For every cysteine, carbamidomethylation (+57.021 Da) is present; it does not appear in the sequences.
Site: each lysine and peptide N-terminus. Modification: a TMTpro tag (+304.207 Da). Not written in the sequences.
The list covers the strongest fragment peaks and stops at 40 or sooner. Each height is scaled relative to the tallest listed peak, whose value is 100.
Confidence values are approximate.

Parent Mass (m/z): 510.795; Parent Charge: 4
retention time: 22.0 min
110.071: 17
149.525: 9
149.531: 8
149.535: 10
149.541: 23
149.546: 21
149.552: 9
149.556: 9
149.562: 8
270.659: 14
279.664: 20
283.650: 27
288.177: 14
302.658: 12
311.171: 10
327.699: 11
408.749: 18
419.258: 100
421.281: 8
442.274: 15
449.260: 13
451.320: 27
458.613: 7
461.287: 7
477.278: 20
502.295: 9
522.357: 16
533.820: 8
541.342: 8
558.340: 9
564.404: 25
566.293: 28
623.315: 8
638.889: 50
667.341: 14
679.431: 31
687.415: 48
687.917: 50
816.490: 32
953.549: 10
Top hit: NM[Oxidation]TPPLLHHDLK (confidence 0.99)
Modified residues: oxidation on M2
Bond coverage: 10 of 11
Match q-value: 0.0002
Source protein: Receptor-interacting serine/threonine-protein kinase 2 (RIPK2, O43353)
Position in protein: 137-148
Organism: Homo sapiens
Cleavage: one end was not made by the enzyme
Residues the ladder does not order: P5-L6
Fragment assignments: 419.258 b1+; 638.889 y8++; 687.917 y9++ iso1; 687.415 y9++; 816.490 y4+; 679.431 y3+; 566.293 b2+; 451.320 y1+; 564.404 y2+; 477.278 y5++; 408.749 y4++; 110.071 imm(H); 667.341 b3+; 953.549 y5+; 558.340 int PPLLH; 502.295 b2-CH4SO+; 533.820 y6++; 421.281 int PPLL; 458.613 y9+++; 461.287 int PLLH

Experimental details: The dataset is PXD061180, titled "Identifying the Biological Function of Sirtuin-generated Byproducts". The sample comes from Homo sapiens. The study asks whether O-acetyl-ADP-ribose, a byproduct of sirtuin deacetylation, and related metabolites bind proteins. HCT116 cell lysates were treated with water or each metabolite, heated over a temperature gradient, and the soluble proteome was quantified in one TMTpro multiplex using a proteome integral solubility (PISA) assay. The runs are basic reversed-phase fractions of that single multiplex. Sample conditions: strain: HCT116; material: cell lysate; extract: soluble fraction after 48-58 °C heat gradient; multiplexed treatments: water control, O-acetyl-ADP-ribose, ADP-ribose, nicotinamide, NAD, AMP (1 mM each). Digest: trypsin. These are HCD spectra acquired on Orbitrap Fusion Lumos.